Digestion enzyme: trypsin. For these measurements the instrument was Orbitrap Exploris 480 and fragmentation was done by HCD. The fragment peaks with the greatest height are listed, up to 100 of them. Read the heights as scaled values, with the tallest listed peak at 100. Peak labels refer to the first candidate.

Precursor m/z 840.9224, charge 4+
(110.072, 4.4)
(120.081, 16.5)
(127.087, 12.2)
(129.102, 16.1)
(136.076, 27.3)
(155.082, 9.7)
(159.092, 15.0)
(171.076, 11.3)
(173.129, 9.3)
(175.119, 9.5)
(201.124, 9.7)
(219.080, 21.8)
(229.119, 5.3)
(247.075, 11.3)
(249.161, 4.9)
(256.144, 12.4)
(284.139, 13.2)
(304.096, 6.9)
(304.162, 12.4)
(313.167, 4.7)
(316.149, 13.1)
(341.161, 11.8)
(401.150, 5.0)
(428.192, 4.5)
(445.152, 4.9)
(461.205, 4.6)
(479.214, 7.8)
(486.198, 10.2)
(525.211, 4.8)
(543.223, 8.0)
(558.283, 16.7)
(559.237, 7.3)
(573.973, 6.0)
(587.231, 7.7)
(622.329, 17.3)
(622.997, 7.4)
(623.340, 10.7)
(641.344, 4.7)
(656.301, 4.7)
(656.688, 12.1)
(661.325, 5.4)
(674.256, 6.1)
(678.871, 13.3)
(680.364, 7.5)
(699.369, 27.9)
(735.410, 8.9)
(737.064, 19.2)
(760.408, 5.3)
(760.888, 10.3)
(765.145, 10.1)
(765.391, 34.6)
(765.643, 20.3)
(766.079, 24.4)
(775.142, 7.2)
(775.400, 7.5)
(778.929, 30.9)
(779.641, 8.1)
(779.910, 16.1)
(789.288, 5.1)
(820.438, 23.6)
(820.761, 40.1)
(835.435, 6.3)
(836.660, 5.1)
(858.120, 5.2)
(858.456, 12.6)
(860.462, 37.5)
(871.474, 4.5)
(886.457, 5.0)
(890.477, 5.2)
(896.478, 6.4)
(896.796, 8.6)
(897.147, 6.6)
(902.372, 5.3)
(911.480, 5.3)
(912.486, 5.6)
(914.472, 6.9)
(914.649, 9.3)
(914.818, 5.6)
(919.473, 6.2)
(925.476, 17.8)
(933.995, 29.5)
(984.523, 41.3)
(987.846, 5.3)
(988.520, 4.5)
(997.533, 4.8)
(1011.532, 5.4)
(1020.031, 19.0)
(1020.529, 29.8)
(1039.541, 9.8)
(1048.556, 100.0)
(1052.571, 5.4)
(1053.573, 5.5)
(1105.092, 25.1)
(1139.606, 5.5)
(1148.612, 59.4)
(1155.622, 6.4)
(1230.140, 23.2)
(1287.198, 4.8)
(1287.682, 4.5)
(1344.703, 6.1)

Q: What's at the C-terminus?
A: R, that is, arginine.

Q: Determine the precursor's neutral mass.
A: It is 3359.660 Da, since (m/z − 1.00728) × 4 gives that value.

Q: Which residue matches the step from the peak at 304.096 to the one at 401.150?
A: The gap amounts to 97.054; the matching residue is proline (P) at residue mass 97.053.

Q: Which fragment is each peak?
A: [(175.119, "y1"), (304.162, "y2"), (911.480, "y8"), (558.283, "y10++"), (622.329, "y11++"), (678.871, "y12++"), (735.410, "y13++"), (778.929, "y14++"), (860.462, "y15++"), (573.973, "y15+++"), (933.995, "y16++"), (622.997, "y16+++"), (984.523, "y17++"), (656.688, "y17+++"), (1020.031, "y18++"), (680.364, "y18+++"), (1048.556, "y19++"), (699.369, "y19+++"), (1105.092, "y20++"), (737.064, "y20+++"), (1148.612, "y21++"), (766.079, "y21+++"), (1230.140, "y22++"), (820.438, "y22+++"), (858.120, "y23+++"), (896.478, "y24+++"), (925.476, "y25+++"), (765.145, "y27++++"), (247.075, "b2"), (304.096, "b3"), (401.150, "b4"), (587.231, "b5"), (674.256, "b6"), (789.288, "b7"), (902.372, "b8"), (1011.532, "y18-NH3++"), (1039.541, "y19-H2O++"), (1139.606, "y21-H2O++"), (219.080, "a2"), (559.237, "a5"), (836.660, "precursor-NH3++++"), (127.087, "int. GP-CO"), (155.082, "int. GP"), (173.129, "int. SL-CO"), (201.124, "int. SL"), (229.119, "int. DL"), (256.144, "int. PW-CO"), (284.139, "int. PW"), (316.149, "int. SDL"), (341.161, "int. GPW"), (428.192, "int. GPWS"), (479.214, "int. SDLY"), (486.198, "int. PWSD"), (120.081, "imm F"), (136.076, "imm Y"), (159.092, "imm W"), (765.391, "y27++++ M+1"), (765.643, "y27++++ M+2"), (858.456, "y23+++ M+1"), (912.486, "y8 M+1"), (1020.529, "y18++ M+1")]

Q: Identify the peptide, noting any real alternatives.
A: DMGPWSDLYSLGATFYSLLKGFAPPRGEER
Confidence in the match: 90%